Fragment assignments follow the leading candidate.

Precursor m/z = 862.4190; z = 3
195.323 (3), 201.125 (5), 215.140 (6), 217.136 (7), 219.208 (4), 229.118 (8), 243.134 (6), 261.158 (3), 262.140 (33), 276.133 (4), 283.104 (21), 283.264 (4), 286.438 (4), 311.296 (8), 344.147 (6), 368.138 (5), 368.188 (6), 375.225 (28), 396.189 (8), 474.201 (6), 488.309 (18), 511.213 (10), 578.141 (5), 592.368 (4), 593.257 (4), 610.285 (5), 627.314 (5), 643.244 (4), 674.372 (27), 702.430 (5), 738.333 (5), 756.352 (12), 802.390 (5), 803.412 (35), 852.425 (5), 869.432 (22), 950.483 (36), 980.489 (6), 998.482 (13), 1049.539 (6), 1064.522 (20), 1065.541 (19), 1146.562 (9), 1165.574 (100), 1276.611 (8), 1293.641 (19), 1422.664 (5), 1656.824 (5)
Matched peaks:
y2 +DK 262.140
y3 +I 375.225
y4 +I 488.309
y6 +GE 674.372
y7 +E 803.412
y8 +F 950.483
y9 +N 1064.522
y10 +T 1165.574
y11 +Q 1293.641
b6 627.314
b7 +E 756.352
b8 +L 869.432
b9 +E 998.482
y11-NH3 1276.611
b3-NH3 283.104
b4-NH3 396.189
b5-NH3 511.213
b6-NH3 610.285
b7-H2O 738.333
b8-NH3 852.425
int LD-CO 201.125
int EL-CO 215.140
int LD 229.118
int EL 243.134
int FQ 276.133
int DVE 344.147
Peptide call: QGNLDVELEFFQTNFEGEIIDK [confident]
Modifications: none | Formula: C116H173N27O40 | Monoisotopic mass: 2584.2333 Da | Protein: 3-dehydroquinate dehydratase (aroQ, Q48255) | Position in protein: 40-61 | Organism: Helicobacter pylori | Observed mass: 2584.235 Da | Residues the ladder does not order: Q1-V6, G17-E18, D21-K22

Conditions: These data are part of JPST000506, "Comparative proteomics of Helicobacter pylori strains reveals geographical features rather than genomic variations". The sample: organism: Helicobacter pylori. The proteins underwent trypsin digestion.